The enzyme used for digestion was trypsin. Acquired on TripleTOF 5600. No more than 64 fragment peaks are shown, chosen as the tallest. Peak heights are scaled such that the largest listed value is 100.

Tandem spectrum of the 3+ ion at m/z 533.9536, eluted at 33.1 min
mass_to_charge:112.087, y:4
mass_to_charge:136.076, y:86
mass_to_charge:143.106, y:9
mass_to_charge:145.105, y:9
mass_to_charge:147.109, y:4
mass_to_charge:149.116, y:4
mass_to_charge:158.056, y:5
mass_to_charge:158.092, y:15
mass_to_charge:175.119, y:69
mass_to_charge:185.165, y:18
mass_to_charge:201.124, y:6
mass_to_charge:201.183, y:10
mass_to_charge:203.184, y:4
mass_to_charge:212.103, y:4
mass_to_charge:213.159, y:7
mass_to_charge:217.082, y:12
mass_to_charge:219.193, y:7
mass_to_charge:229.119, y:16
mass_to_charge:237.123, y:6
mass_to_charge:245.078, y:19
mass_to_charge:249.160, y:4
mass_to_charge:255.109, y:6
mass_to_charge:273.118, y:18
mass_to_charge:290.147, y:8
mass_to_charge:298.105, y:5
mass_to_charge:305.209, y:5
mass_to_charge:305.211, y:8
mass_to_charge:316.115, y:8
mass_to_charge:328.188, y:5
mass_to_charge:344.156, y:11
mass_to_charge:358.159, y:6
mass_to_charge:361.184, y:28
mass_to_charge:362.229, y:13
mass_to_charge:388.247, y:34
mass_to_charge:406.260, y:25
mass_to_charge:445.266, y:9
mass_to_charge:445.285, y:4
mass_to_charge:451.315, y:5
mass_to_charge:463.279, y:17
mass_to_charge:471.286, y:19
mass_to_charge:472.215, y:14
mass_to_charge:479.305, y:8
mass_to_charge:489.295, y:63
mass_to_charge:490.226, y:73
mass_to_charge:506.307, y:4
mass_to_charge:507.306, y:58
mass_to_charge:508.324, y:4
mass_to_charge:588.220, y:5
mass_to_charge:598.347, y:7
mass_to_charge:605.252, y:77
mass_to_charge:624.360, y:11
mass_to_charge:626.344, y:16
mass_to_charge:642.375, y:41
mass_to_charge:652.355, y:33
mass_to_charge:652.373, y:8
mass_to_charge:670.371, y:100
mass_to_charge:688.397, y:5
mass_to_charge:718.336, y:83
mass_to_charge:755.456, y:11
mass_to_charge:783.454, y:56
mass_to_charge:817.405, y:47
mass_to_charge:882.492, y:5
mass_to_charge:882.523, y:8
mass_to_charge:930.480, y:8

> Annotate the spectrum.
175.12 y1 +R | 290.15 y2 +D | 361.18 y3 +A | 490.23 y4 +E | 605.25 y5 +D | 718.34 y6 +L | 817.41 y7 +V | 406.26 b1 +[+304.2054]-T | 507.31 b2 +T | 670.37 b3 +Y | 783.45 b4 +L | 882.52 b5 +V | 158.09 y1-NH3 | 273.12 y2-NH3 | 344.16 y3-NH3 | 472.22 y4-H2O | 588.22 y5-NH3 | 489.30 b2-H2O | 652.36 b3-H2O | 642.38 a3 | 755.46 a4 | 185.17 int(LV-CO) | 201.12 int(LD-CO) | 213.16 int(LV) | 217.08 int(DE-CO) | 229.12 int(LD) | 245.08 int(DE) | 298.11 int(DEA-H2O) | 316.12 int(DEA) | 328.19 int(VLD) | 358.16 int(LDE) | 112.09 Imm-R-NH3 | 136.08 Imm-Y | 305.21 intact tag

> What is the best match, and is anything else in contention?
- [+304.2054]-TTYLVLDEADR, 99%

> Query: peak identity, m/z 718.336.
The peak at m/z 718.336 is y6: the last 6 residues (LDEADR), charge 1+.

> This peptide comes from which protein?
Probable ATP-dependent RNA helicase DDX5 (DDX5, A0ABI7ZW51), residues 257 to 267.

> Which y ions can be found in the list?
y1, y2, y3, y4, y5, y6 and y7.

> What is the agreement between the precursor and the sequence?
A theoretical m/z of 533.9559 puts the error at -4.3 ppm.